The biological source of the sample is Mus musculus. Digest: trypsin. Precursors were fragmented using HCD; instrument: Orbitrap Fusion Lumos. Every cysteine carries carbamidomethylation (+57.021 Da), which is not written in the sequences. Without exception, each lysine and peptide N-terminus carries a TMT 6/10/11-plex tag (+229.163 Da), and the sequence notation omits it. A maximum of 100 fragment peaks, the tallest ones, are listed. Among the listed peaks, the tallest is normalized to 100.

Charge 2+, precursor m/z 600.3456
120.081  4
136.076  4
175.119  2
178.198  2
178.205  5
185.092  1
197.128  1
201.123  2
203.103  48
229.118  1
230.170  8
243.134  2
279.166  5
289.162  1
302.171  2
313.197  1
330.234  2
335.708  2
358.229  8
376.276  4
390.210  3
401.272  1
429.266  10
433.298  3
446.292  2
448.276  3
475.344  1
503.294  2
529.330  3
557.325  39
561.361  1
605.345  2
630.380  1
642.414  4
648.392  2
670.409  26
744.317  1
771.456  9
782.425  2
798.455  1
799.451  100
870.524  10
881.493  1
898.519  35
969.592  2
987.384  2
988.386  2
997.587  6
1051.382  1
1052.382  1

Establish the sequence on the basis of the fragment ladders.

Precursor m/z = 600.3456, charge = 2+, neutral mass = 1198.677 Da.

b series | from N-terminus | start H+ (1.007):
b1 358.229: +357.222 = Q with the terminal +229.16
b2 429.266: +71.037 = A
b3 557.325: +128.059 = Q
b4 670.409: +113.084 = L/I
b5 799.451: +129.042 = E
b6 898.519: +99.068 = V
b7 997.587: +99.068 = V
Beyond the last b ion, up to the whole peptide (MH+, less water): 184.09 = a gap that fits P + S (order open)

Sequence with mass gaps: QAQLEVV[184.09 Da]. I and L are not distinguished.

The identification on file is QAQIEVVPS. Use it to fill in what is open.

PS weighs 184.085, for the gap of 184.09.
Its calculated mass is 1198.676 Da, and the precursor gives 1198.677.

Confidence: high, 99%
Assigned peaks:
203.103 → y2
302.171 → y3
358.229 → b1
429.266 → b2
557.325 → b3
670.409 → b4
799.451 → b5
898.519 → b6
997.587 → b7
185.092 → y2-H2O
782.425 → b5-NH3
881.493 → b6-NH3
330.234 → a1
401.272 → a2
529.330 → a3
642.414 → a4
771.456 → a5
870.524 → a6
969.592 → a7
197.128 → VP internal
201.123 → EV-CO internal
229.118 → EV internal
243.134 → IE internal
230.170 → whole tag